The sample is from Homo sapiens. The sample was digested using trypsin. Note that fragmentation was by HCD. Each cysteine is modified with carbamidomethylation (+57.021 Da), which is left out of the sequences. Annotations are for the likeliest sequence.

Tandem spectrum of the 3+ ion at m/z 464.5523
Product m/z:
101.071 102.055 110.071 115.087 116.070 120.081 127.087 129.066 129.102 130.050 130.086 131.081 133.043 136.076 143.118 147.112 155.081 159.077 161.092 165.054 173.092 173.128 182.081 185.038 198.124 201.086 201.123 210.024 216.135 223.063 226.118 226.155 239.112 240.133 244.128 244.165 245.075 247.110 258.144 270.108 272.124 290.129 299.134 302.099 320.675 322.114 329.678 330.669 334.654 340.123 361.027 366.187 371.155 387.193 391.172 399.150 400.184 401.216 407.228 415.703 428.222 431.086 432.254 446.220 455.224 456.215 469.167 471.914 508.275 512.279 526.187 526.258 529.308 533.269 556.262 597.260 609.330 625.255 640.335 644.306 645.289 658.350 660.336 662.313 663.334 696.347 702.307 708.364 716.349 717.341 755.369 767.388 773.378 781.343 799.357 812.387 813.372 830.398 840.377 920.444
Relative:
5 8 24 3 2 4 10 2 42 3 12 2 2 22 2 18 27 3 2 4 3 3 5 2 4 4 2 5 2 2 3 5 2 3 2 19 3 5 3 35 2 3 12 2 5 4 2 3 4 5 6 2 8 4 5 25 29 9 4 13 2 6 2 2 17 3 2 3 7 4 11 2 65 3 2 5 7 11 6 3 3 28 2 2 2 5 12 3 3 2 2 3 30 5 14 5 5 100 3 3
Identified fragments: [(102.06, "imm E"), (110.07, "imm H"), (129.10, "y1-H2O"), (130.09, "y1-NH3"), (136.08, "imm Y"), (147.11, "y1"), (226.16, "y2-H2O"), (244.17, "y2"), (322.11, "b3-H2O"), (340.12, "b3"), (407.23, "y3"), (469.17, "b4"), (508.28, "y4"), (526.19, "b5"), (597.26, "a6"), (625.26, "b6"), (696.35, "y6"), (767.39, "y7")]
Possible identities:
* SDHEGVASTTYPK (firm, 99%)
Modifications: none; Formula: C59H90N16O23; Calculated monoisotopic mass: 1390.6365 Da; Precursor mass error: -1.0 ppm; Share of listed intensity explained: 24%; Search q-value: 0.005; Taxon: Homo sapiens; Measured neutral mass: 1390.635 Da; Order not fixed by the main ion series: S1-H3, S8-T9